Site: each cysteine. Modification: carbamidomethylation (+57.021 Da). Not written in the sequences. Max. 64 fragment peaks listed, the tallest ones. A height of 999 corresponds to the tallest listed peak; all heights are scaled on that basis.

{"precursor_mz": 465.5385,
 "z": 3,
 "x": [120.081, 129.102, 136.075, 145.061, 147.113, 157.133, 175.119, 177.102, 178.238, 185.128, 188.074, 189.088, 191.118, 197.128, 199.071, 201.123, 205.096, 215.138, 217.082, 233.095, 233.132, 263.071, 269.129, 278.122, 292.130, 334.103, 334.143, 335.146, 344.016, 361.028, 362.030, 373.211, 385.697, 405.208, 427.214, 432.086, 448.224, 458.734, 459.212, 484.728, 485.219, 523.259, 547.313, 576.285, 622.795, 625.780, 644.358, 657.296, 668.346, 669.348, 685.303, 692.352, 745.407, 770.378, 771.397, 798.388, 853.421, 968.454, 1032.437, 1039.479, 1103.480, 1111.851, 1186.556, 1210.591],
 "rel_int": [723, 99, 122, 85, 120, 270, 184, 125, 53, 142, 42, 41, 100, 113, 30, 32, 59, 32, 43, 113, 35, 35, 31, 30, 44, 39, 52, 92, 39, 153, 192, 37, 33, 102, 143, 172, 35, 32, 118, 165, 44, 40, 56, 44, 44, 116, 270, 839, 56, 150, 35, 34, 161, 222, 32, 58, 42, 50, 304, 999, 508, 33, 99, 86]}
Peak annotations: 120.081 (imm. F); 145.061 (b2); 175.119 (y1); 292.130 (b3); 334.143 (internal-FAD); 385.697 (y6++); 405.208 (y3); 427.214 (y7-CH4SO++); 459.212 (y7++); 625.780 (y10++); 657.296 (y5); 770.378 (y6); 853.421 (y7-CH4SO); 1032.437 (y8); 1039.479 (y9-CH4SO); 1103.480 (y9); 1186.556 (y10-CH4SO)
Best candidate: SGFADM(ox)LHDTER
Reliability: 99%
Mods: oxidation on M6; Precursor error: +0.3 ppm; Explained intensity: 55%; Bond coverage: 8 of 11; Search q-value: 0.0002; Species: Trichoplusia ni; Observed mass: 1393.594 Da

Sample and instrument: The study covers Spodoptera frugiperda and Trichoplusia ni. Experimental condition: strain: High Five; material: cells; extract: tryptic peptides, high pH reversed-phase prefractionated; method: MaxQuant Andromeda peak list, HCD FTMS. Digestion: trypsin. Processing: isotope clusters collapsed and converted to charge 1; other peaks left as measured.